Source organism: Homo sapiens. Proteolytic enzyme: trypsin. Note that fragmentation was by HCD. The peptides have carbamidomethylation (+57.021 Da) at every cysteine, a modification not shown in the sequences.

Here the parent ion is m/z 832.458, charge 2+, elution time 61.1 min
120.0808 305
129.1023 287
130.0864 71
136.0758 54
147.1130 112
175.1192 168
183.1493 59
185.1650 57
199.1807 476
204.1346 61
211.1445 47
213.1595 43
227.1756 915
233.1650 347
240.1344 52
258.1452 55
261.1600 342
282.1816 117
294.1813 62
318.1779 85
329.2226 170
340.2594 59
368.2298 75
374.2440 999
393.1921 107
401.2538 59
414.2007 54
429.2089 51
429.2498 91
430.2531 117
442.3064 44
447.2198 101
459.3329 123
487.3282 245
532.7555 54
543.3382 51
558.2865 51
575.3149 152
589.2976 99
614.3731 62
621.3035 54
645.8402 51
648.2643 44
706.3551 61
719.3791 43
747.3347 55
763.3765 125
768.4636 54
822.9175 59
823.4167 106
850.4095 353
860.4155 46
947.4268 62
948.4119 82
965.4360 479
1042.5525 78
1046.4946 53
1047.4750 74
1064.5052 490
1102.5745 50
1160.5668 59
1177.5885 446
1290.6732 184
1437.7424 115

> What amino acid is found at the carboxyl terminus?
Lysine, i.e. K.

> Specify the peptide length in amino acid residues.
Residues: 15.

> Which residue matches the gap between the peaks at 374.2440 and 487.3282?
For a gap of 113.0842, the match is leucine or isoleucine (L/I), with residue mass 113.0841.

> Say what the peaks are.
  120.08 imm. F
  129.10 y1-H2O
  130.09 y1-NH3
  147.11 y1
  185.17 int. LV-CO
  199.18 a2
  204.13 y2
  213.16 int. LV
  227.18 b2
  233.17 int. LF-CO
  240.13 int. KE-H2O
  258.15 int. KE
  261.16 int. LF
  318.18 y3
  374.24 b3
  429.21 y4-H2O
  447.22 y4
  459.33 a4
  487.33 b4
  532.76 y10++
  558.29 y5-NH3
  575.31 y5
  589.30 y11++
  645.84 y12++
  706.36 y6
  719.38 y13++
  763.38 y7
  850.41 y8
  947.43 y9-H2O
  948.41 y9-NH3
  965.44 y9
  1046.49 y10-H2O
  1047.48 y10-NH3
  1064.51 y10
  1160.57 y11-NH3
  1177.59 y11
  1290.67 y12
  1437.74 y13

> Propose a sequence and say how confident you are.
ILFILVDSGMKENGK
Posterior probability: 99%
Other possibilities: none close

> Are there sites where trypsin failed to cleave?
The enzyme failed to cut after K11, giving a count of 1.

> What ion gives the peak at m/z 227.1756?
That peak, m/z 227.1756, is b2: the first 2 residues (IL), charge 1+.